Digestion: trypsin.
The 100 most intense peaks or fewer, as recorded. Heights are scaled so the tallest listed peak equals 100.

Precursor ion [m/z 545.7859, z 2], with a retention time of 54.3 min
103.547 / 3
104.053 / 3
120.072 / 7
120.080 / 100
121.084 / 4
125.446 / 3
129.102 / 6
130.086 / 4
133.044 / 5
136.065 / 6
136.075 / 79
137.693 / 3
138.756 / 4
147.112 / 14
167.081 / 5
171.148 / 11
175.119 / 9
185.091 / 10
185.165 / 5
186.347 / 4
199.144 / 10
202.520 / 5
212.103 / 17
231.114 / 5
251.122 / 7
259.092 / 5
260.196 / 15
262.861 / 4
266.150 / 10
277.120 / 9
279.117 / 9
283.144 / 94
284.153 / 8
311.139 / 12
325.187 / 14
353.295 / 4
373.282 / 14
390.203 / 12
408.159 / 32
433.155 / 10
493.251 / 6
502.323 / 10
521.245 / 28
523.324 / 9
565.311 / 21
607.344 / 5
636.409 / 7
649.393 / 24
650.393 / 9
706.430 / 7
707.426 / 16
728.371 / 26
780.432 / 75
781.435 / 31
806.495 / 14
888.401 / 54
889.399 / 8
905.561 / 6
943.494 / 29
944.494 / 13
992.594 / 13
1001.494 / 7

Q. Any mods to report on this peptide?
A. No, none to report.

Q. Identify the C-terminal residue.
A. K = lysine.

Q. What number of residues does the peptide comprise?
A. A total of 8 residues.

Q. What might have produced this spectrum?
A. FYMFELLK, confident, 99%

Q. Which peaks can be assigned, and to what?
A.
Imm-M 104.053
Imm-F 120.080
Imm-F 13C 121.084
y1-H2O 129.102
y1-NH3 130.086
Imm-Y 136.075
y1 147.112
MF-CO internal 251.122
y2 260.196
FE internal 277.120
MF internal 279.117
a2 283.144
b2 311.139
y3 373.282
FEL internal 390.203
MFE internal 408.159
y4 502.323
MFEL internal 521.245
y5 649.393
y5 13C 650.393
y6 780.432
y6 13C 781.435
y7 943.494
y7 13C 944.494
Probably co-isolated: VVIPNLLC[+57.0215]YYNLR, 3+, precursor 546.30. Ions: y1 175.119, b2 199.144, b5 523.324, y4 565.311, b6 636.409, y5 728.371, y6 888.401